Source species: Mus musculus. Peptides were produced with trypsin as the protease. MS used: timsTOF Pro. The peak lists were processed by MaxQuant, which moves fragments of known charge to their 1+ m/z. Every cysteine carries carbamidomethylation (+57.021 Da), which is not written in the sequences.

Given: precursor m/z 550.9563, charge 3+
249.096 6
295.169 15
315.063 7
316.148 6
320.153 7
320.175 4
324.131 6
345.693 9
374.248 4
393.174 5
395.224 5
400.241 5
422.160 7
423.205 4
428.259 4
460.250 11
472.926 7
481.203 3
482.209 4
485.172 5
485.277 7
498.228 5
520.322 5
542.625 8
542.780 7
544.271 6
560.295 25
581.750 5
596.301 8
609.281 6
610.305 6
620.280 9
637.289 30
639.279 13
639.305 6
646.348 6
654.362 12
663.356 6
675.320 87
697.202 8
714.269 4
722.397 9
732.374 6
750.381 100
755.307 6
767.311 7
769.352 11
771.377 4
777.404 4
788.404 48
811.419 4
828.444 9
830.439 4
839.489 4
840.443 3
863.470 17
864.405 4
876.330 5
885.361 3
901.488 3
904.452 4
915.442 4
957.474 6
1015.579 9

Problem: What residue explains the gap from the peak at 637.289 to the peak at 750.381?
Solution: The spacing comes out at 113.092. That corresponds to leucine or isoleucine (L/I), residue mass 113.084.

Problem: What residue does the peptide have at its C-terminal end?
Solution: Arginine, written R.

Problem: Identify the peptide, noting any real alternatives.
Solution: DVEHGVLLLDTFHR, 0.99

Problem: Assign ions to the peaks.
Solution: 750.38 [b7] | 675.32 [y5] | 788.40 [y6] | 637.29 [b6] | 560.30 [y4] | 863.47 [b8] | 654.36 [y11++] | 316.15 [a3] | 732.37 [b7-H2O] | 324.13 [int EHG] | 771.38 [y6-NH3] | 481.20 [b4] | 901.49 [y7]

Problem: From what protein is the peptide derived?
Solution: Dynein axonemal heavy chain 2 (Dnah2, P0C6F1), residues 519 to 532.

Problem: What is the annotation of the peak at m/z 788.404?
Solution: The identity of the m/z 788.404 peak is y6: the last 6 residues (LDTFHR), charge 1+.

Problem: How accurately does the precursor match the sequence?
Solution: Taking 550.9581 as the calculated m/z, the error equals -3.3 ppm.